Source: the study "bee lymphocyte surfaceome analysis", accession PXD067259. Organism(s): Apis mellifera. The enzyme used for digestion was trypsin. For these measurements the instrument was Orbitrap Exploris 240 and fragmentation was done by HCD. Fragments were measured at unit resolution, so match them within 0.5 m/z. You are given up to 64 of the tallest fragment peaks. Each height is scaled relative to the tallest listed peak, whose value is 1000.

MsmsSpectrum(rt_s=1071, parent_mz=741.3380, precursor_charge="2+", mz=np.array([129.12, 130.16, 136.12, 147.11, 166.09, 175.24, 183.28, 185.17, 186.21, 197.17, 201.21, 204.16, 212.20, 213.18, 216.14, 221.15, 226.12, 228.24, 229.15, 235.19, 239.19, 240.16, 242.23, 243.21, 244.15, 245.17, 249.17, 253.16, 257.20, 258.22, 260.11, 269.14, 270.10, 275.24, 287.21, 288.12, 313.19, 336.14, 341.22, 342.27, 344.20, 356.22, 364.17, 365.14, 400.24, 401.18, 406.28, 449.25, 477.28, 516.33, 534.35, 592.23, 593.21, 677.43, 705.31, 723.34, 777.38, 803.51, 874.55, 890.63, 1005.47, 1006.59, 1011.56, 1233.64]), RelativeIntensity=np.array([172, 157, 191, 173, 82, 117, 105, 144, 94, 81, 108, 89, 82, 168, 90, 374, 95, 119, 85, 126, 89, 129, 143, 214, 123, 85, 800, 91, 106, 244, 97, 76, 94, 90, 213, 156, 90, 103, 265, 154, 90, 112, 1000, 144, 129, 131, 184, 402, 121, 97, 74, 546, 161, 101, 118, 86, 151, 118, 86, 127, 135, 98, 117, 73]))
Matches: {"[Gln->pyro-Glu]-QHDIDINEQMQK": "almost certain"}
Theoretical neutral mass: 1480.6616 Da | Precursor mass error: -0.1 ppm | Share of listed intensity explained: 49% | Bond coverage: 9 of 11 | Source protein: 28S ribosomal protein S27, mitochondrial (LOC726673, A0A7M7GMS5) | Residues: 351-362 | Taxon: Apis mellifera
Interpreted peaks: y1-H2O at 129.12, y1 at 147.11, a2 at 221.15, b2 at 249.17, y2-H2O at 257.20, y2 at 275.24, a3 at 336.14, b3 at 364.17, b3 iso1 at 365.14, y3 at 406.28, a4 at 449.25, b4 at 477.28, y4-H2O at 516.33, y4 at 534.35, b5 at 592.23, b5 iso1 at 593.21, b6 at 705.31, y6 at 777.38, y8 at 1005.47, y8 iso1 at 1006.59, y10 at 1233.64